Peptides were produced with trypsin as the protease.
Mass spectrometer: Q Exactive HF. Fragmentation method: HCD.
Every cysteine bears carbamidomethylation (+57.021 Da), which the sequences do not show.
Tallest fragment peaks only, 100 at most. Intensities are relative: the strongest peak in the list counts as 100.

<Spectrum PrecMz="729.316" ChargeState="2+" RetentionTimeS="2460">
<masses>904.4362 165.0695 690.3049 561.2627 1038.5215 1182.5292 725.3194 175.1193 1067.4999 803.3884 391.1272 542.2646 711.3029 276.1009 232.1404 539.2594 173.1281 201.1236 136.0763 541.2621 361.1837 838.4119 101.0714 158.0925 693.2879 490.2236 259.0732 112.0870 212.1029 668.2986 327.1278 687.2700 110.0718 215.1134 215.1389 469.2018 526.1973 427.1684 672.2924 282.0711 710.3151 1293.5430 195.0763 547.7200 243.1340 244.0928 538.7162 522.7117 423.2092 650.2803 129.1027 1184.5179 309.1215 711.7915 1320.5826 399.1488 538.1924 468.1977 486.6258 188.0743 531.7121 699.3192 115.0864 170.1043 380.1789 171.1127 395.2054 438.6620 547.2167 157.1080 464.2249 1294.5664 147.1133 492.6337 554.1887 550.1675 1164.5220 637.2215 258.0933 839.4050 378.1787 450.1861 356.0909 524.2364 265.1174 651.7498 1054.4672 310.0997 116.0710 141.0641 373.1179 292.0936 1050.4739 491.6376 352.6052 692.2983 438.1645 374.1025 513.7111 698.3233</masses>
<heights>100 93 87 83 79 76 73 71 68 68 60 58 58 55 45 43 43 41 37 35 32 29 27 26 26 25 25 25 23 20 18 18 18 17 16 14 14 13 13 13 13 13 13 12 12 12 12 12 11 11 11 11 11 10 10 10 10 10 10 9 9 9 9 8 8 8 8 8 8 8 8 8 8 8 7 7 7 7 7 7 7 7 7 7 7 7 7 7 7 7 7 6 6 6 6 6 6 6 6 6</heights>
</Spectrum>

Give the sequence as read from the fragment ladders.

At charge 2+, a precursor m/z of 729.316 gives a neutral mass of 1456.617 Da.

The y ladder begins at 19.018 (water plus a proton) and is read from the C-terminus:
y1 175.1193: +156.1015 = R
y2 232.1404: +57.0211 = G
y3 361.1837: +129.0433 = E
y4 490.2236: +129.0399 = E
y5 561.2627: +71.0391 = A
y6 690.3049: +129.0422 = E
y7 803.3884: +113.0835 = L/I
y8 904.4362: +101.0478 = T
y9 1067.4999: +163.0637 = Y
y10 1182.5292: +115.0293 = D
From the last y ion to the whole peptide (MH+): 275.10 = a mass that would fit M(+15.99) + Q

b ladder (N-terminus first), start = proton (1.007):
b2 276.1009: +275.0936 = a mass that would fit M(+15.99) + Q
b3 391.1272: +115.0263 = D
b4 554.1887: +163.0615 = Y

These steps get as far as [gap 275.0936]DYTLEAEEGR, leaving the gaps open. Any L could be I.

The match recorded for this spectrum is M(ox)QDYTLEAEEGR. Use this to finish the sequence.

M(ox)Q accounts for the 275.0936 gap (calc. 275.094).
Calculated mass 1456.614 Da; observed 1456.617 Da.

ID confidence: firm
Peak labels:
  101.0714 imm Q
  112.0870 imm R-17
  136.0763 imm Y
  157.1080 y1-18
  158.0925 y1-17
  175.1193 y1
  212.1029 b2-64
  215.1134 y2-17
  215.1389 int. TL
  232.1404 y2
  243.1340 int. LE
  244.0928 int. QD
  258.0933 b2-18
  259.0732 b2-17
  265.1174 int. YT
  276.1009 b2
  327.1278 b3-64
  361.1837 y3
  373.1179 b3-18
  374.1025 b3-17
  391.1272 b3
  490.2236 y4
  526.1973 a4
  554.1887 b4
  561.2627 y5
  672.2924 y6-18
  690.3049 y6
  803.3884 y7
  904.4362 y8
  1050.4739 y9-17
  1067.4999 y9
  1164.5220 y10-18
  1182.5292 y10